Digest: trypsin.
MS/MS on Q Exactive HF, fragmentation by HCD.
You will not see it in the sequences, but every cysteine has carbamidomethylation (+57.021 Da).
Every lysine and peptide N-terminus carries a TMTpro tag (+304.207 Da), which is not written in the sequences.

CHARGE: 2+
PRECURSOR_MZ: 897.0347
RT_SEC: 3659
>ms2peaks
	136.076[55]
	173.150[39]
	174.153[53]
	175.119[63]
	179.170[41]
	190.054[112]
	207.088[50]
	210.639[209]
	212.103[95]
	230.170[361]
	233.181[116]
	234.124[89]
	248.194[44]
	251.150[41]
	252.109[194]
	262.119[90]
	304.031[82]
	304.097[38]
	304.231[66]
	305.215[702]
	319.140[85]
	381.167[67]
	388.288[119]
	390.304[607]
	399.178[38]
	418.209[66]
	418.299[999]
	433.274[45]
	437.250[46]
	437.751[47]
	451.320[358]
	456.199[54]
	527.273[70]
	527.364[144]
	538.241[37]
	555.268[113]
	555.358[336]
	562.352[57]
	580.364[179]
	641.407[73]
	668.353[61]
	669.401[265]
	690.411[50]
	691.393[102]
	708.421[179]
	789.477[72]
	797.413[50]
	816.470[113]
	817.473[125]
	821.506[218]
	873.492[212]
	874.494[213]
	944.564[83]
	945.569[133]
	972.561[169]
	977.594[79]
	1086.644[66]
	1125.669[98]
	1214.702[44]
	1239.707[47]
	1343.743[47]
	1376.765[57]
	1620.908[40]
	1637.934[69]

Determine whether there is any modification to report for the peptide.
No reportable modification.

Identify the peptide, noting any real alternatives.
IHNFGVIQEK
Estimated confidence: confident

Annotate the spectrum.
418.299 (b1), 305.215 (whole tag), 390.304 (a1), 451.320 (y1), 555.358 (b2), 669.401 (b3), 821.506 (y4), 874.494 (b5 isotope), 873.492 (b5), 252.109 (int(HN)), 580.364 (y2), 708.421 (y3), 972.561 (b6), 527.364 (a2), 816.470 (b4), 691.393 (y3-NH3), 262.119 (int(NF)), 234.124 (int(NF-CO)), 319.140 (int(NFG)), 944.564 (a6), 977.594 (y6), 641.407 (a3), 418.209 (int(NFGV)), 562.352 (y2-H2O), 456.199 (int(HNFG)), 690.411 (y3-H2O), 437.751 (b5^2+ isotope), 437.250 (b5^2+), 399.178 (int(HNF))

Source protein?
Very long-chain specific acyl-CoA dehydrogenase, mitochondrial (Acadvl, P45953), residues 373 to 382.

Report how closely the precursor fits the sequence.
Taking 897.0319 as the calculated m/z, the error equals +3.1 ppm.